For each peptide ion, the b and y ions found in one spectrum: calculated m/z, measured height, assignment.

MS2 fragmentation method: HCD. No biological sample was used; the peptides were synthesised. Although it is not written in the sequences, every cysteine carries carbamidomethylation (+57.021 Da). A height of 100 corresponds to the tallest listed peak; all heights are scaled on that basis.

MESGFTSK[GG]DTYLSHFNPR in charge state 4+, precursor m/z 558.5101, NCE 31
625.302 [100] y10++
789.887 [81] y12++
840.410 [80] y13++
757.374 [72] y6+
533.283 [61] y4+
261.090 [57] b2+
657.650 [52] y16+++
670.342 [43] y5+
746.371 [40] y11++
567.788 [35] y9++
335.675 [29] y5++
870.458 [29] y7+
379.191 [28] y6++
560.609 [27] y13+++
386.215 [23] y3+
517.264 [21] y8++
609.632 [20] y14+++
628.639 [19] y15+++
272.172 [18] y2+
435.733 [18] y7++
526.927 [17] y12+++
700.664 [13] y17+++
942.455 [11] y15++
1033.521 [11] y8+
913.945 [9] y14++
1134.569 [9] y9+
497.916 [8] y11+++
552.212 [7] b5+
175.119 [6] y1+
348.122 [6] b3+
405.144 [3] b4+
267.145 [2] y4++

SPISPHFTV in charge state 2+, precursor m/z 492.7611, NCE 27
449.245 [100] y8++
687.346 [90] y6+
800.430 [65] y7+
185.092 [61] b2+
600.314 [57] y5+
503.261 [43] y4+
434.222 [29] b8++
298.176 [27] b3+
219.134 [23] y2+
383.698 [20] b7++
619.320 [19] b6+
118.086 [15] y1+
766.388 [13] b7+
385.208 [12] b4+
400.719 [10] y7++
310.164 [7] b6++
867.436 [6] b8+
366.202 [5] y3+
897.483 [5] y8+
110.071 [3] immonium H

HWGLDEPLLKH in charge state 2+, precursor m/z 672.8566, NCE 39
156.077 [100] y1+
324.146 [37] b2+
738.321 [15] b6+
284.172 [10] y2+
609.278 [9] b5+
381.167 [5] b3+
607.393 [5] y5+
948.457 [5] b8+
397.256 [4] y3+
494.251 [4] b4+
1021.568 [3] y9+
1061.542 [1] b9+
1207.647 [1] y10+

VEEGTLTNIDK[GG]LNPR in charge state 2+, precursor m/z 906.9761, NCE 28
1184.638 [100] y9+
1083.591 [58] y8+
856.464 [48] y6+
272.172 [38] y2+
1297.722 [32] y10+
386.215 [27] y3+
969.548 [26] y7+
229.118 [24] b2+
792.921 [20] y13++
741.437 [19] y5+
857.442 [19] y14++
499.299 [14] y4+
1455.791 [14] y12+
728.399 [13] y12++
957.489 [10] b9+
1398.770 [10] y11+
516.230 [9] b5+
629.314 [9] b6+
730.362 [8] b7+
699.889 [7] y11++
1584.834 [7] y13+
358.161 [6] b3+
844.405 [6] b8+
175.119 [5] y1+
592.823 [4] y9++
1072.516 [4] b10+
1427.738 [4] b12+
1541.781 [4] b13+

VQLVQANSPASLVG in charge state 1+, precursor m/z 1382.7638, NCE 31
341.218 [100] b3+
228.134 [58] b2+
840.457 [44] b8+
543.314 [38] y6+
639.382 [31] b6+
440.287 [24] b4+
568.345 [20] b5+
753.425 [15] b7+

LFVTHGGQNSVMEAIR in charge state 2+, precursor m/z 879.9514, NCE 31
1161.568 [100] y11+
649.817 [57] y12++
261.160 [43] b2+
700.341 [31] y13++
1298.627 [31] y12+
1104.547 [27] y10+
700.835 [21] b13++
1399.675 [19] y13+
749.875 [16] y14++
175.119 [15] y1+
359.240 [14] y3+
1400.663 [14] b13+
919.467 [12] y8+
619.323 [10] y5+
360.228 [9] b3+
598.335 [8] b5+
805.424 [8] y7+
823.409 [7] y15++
488.283 [6] y4+
655.356 [6] b6+
1047.525 [6] y9+
461.276 [5] b4+
718.392 [4] y6+
1498.743 [4] y14+
288.203 [3] y2+
712.378 [3] b7+
840.436 [3] b8+
954.479 [2] b9+
1041.511 [2] b10+
1140.580 [2] b11+
1271.620 [2] b12+
1471.700 [2] b14+

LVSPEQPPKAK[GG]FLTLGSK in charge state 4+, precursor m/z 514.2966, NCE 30
700.917 [100] y12++
585.665 [30] y15+++
213.160 [20] b2+
652.390 [18] y11++
614.676 [17] y16+++
505.298 [12] y5+
765.451 [9] y7+
829.467 [9] y14++
291.166 [7] y3+
147.113 [5] y1+
300.192 [5] b3+
404.250 [5] y4+
618.382 [5] y6+
467.614 [4] y12+++
603.864 [4] y10++
764.946 [4] y13++
877.994 [4] y15++
234.145 [3] y2+
504.298 [3] y8++
526.287 [2] b5+
654.346 [1] b6+
921.510 [1] y16++
1007.588 [1] y8+
1078.625 [1] y9+

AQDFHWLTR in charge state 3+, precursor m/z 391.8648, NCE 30
575.330 [100] y4+
356.698 [61] y5++
389.251 [42] y3+
712.389 [20] y5+
175.119 [18] y1+
276.167 [18] y2+
487.746 [18] y7++
430.232 [15] y6++
200.103 [8] b2+
859.457 [5] y6+
551.775 [2] y8++
974.484 [2] y7+
315.130 [1] b3+